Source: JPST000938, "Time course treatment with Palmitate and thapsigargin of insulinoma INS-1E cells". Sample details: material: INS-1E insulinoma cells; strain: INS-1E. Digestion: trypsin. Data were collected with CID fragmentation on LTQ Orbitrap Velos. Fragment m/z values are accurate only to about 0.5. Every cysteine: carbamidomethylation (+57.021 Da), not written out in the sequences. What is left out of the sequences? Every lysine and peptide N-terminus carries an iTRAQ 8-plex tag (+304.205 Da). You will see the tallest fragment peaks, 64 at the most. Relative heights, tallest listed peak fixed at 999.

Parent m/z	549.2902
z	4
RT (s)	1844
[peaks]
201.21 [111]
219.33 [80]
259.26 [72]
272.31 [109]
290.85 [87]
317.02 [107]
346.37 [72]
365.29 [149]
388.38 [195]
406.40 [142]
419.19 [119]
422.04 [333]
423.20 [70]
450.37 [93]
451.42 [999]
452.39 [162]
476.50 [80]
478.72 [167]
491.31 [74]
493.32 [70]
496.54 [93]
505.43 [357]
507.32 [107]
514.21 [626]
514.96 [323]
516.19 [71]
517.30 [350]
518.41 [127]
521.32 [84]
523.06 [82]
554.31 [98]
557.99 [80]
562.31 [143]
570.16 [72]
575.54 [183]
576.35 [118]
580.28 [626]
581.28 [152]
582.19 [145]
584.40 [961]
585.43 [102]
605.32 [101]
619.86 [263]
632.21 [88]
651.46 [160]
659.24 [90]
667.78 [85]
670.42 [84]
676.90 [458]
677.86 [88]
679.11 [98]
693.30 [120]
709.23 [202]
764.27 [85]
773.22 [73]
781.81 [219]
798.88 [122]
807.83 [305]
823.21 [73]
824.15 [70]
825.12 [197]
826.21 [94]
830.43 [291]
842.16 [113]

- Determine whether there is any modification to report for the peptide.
  The answer is no.

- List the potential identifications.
  TEPPLNASAGDQEEK
Estimated confidence: firm, 99%

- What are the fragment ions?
  290.85 y2(2+)
406.40 b1
451.42 y1
452.39 y1 M+1
505.43 y6(2+) or b7-H2O(2+)
507.32 a2
514.21 b7(2+)
517.30 b2-H2O
518.41 b2-H2O M+1
557.99 b8(2+)
580.28 y2
581.28 y2 M+1
584.40 y8(2+)
619.86 y9(2+)
676.90 y10(2+)
709.23 y3
807.83 b13(2+)
830.43 y13(2+)

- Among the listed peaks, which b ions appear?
  b1, b7, b8 and b13.